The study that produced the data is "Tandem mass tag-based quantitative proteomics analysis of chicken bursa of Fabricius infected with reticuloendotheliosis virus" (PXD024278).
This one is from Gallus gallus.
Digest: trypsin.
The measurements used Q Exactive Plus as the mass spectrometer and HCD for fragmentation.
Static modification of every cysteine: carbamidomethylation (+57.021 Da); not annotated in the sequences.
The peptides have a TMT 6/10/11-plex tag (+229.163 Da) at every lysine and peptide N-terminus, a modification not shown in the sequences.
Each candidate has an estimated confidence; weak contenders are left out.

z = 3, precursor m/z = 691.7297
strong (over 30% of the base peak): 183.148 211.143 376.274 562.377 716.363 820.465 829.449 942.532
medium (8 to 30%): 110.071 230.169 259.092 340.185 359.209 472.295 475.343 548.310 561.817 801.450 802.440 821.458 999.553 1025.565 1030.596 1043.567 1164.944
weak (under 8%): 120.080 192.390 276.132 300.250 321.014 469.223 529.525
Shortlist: {"ELEDLLTPLEESVK": "firm, 99%"}
Modified residues: only the fixed ones; Molecular formula: C87[13C]8H159N17[15N]2O31; Monoisotopic mass: 2072.1658 Da; Precursor mass error: +0.7 ppm; Explained intensity: 86%; Bond coverage: 10 of 13; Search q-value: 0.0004; From protein: Nuclear pore glycoprotein p62 (NUP62, A0A8V0YP00); Protein positions: 454-467; Order not shown by the fragments: E3-D4, P8-L9
Labelled peaks:
183.148 → int. PL-CO
211.143 → int. PL
230.169 → tag ion
259.092 → int. EE
340.185 → int. PLE
359.209 → b1
376.274 → y1
472.295 → b2
475.343 → y2
562.377 → y3
716.363 → b4
801.450 → y12 2+
802.440 → y5-H2O
820.465 → y5
829.449 → b5
942.532 → b6
1025.565 → b7-H2O
1030.596 → y7
1043.567 → b7